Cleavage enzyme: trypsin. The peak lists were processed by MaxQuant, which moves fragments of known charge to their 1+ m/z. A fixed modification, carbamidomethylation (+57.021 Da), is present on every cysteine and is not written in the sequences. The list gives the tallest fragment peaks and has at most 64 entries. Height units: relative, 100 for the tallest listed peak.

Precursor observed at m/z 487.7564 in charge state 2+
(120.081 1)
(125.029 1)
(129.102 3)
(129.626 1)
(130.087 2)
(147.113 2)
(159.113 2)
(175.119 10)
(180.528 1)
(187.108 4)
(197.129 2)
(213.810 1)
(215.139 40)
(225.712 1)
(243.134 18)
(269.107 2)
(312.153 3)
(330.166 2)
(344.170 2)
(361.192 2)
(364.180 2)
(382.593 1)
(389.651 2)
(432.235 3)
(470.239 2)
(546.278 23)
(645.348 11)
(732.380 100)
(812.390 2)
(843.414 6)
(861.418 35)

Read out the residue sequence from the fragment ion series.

Precursor m/z 487.7564, charge 2+, neutral mass 973.498 Da.

y series, read from the C-terminus, starting from water plus a proton (19.018):
y1 175.119: +156.101 = R
y3 432.235: +257.116 = maybe A + W, or E + Q; order not shown
y4 546.278: +114.043 = N
y5 645.348: +99.070 = V
y6 732.380: +87.032 = S
y7 861.418: +129.038 = E
From the final y ion to the full peptide (MH+): 113.09 = L/I

b series, N-terminal end first, starting from the mass of a proton (1.007):
b2 243.134: +242.127 = maybe E + L/I, or K + N; order not shown
b3 330.166: +87.032 = S

Partial sequence: LESVN<257.116>R. Read L as L or I.

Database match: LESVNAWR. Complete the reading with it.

The gap of 257.116 is AW, calculated 257.116.
Calculated mass 973.498 Da; observed 973.498 Da.

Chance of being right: 0.99
Fragment assignments:
175.119	y1
432.235	y3
546.278	y4
645.348	y5
732.380	y6
861.418	y7
243.134	b2
330.166	b3
344.170	y2-17
843.414	y7-18
312.153	b3-18
215.139	a2
159.113	int(SV-28)
187.108	int(SV)